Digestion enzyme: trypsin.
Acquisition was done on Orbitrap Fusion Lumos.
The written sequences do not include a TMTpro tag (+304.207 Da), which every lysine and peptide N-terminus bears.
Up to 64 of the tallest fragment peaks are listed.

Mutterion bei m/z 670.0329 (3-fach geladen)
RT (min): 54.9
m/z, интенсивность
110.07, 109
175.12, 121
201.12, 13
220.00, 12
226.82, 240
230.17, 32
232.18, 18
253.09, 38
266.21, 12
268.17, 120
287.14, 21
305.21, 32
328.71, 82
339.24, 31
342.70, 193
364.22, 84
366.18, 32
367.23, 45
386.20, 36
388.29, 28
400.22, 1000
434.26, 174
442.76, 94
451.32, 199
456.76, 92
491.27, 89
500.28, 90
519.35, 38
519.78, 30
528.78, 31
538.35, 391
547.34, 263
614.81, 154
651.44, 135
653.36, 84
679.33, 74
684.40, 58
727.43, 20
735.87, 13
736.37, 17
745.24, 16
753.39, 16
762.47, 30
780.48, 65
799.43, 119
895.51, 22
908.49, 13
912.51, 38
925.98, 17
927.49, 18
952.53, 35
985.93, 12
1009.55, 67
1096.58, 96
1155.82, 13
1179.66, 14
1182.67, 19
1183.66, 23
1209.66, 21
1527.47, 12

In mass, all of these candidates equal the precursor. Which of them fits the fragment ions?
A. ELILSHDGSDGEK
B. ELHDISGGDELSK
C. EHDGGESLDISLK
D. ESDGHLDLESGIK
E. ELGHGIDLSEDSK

Option: B; peptide: ELHDISGGDELSK.

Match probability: 99%
Peaks accounted for:
ion	m/z
y1+	451.32
y2+	538.35
y3+	651.44
y4+	780.48
y5+	895.51
y6+	952.53
y7+	1009.55
y8+	1096.58
y9+	1209.66
b1+	434.26
b2+	547.34
b3+	684.40
b3++	342.70
b4+	799.43
b4++	400.22
b5+	912.51
b5++	456.76
b6++	500.28
b7++	528.78
b9++	614.81
b10++	679.33
b11++	735.87
y4-H2O+	762.47
b6-H2O++	491.27
b7-H2O++	519.78
a2+	519.35
int(IS)	201.12
int(HD)	253.09
int(LHD)	366.18
imm H	110.07
intact tag	305.21
b11++ isotope	736.37